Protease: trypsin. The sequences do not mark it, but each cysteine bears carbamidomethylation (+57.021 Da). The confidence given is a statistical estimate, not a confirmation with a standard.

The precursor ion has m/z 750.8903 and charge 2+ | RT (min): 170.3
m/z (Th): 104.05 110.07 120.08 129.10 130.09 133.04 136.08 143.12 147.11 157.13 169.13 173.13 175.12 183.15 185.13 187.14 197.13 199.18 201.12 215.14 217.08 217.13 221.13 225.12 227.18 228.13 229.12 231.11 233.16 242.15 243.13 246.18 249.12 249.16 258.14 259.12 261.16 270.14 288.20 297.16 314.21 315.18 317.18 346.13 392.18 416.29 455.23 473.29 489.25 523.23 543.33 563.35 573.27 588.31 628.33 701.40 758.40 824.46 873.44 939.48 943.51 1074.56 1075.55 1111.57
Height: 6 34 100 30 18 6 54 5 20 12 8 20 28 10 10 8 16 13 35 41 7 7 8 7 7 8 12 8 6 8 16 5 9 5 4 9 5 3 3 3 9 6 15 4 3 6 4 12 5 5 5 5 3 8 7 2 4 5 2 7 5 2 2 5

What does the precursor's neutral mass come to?
Take the m/z, subtract 1.00728, multiply what remains by 2, and you get 1499.766 Da.

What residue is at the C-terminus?
The residue is lysine (K).

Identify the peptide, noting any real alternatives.
ELFTADFNFGLVK [high, 99%]

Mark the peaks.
{"120.08": "imm(F)", "129.10": "y1-H2O+", "130.09": "y1-NH3+", "147.11": "y1+", "215.14": "a2+", "225.12": "b2-H2O+", "243.13": "b2+", "246.18": "y2+", "416.29": "y4+", "563.35": "y5+", "824.46": "y7+", "939.48": "y8+", "1111.57": "y10+"}

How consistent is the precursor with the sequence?
Theory gives m/z 750.8903; the error is then 0.0 ppm.

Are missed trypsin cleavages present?
Zero missed sites.

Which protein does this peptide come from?
COP9 signalosome complex subunit 3 (A0A5K4FDN4), residues 285 to 297.

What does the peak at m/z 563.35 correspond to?
Identity of m/z 563.35: y5+ - the last 5 residues (FGLVK), charge 1+.